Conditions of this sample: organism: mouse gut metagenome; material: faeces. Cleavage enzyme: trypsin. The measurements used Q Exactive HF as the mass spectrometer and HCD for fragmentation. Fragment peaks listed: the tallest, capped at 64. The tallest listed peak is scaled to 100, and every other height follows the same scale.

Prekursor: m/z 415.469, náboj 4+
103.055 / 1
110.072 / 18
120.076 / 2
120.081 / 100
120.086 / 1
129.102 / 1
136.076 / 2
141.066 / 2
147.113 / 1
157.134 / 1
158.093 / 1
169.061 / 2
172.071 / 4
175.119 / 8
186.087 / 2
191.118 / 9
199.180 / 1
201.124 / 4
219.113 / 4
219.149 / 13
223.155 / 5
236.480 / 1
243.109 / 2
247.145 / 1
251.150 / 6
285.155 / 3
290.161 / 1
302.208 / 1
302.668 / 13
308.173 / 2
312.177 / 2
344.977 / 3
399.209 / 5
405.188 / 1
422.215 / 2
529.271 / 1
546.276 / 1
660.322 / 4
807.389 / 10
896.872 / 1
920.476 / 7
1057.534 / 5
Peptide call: VFANGIHLFNFSHR - near certain
Molecular formula: C78H111N23O18; Matched intensity: 84%; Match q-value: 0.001; Order not fixed by the main ion series: V1-F2, A3-I6
Annotation: 110.072: immonium H, 120.081: immonium F, 158.093: y_1-NH3, 172.071: int(NG), 175.119: y_1, 186.087: int(AN), 191.118: int(FA-CO), 219.113: int(FA), 219.149: a_2, 223.155: int(IH-CO), 243.109: int(ANG), 247.145: b_2, 251.150: int(IH), 285.155: int(NGI), 308.173: int(GIH), 312.177: y_2, 399.209: y_3, 422.215: int(NGIH), 529.271: y_8(2+), 546.276: y_4, 660.322: y_5, 807.389: y_6, 920.476: y_7, 1057.534: y_8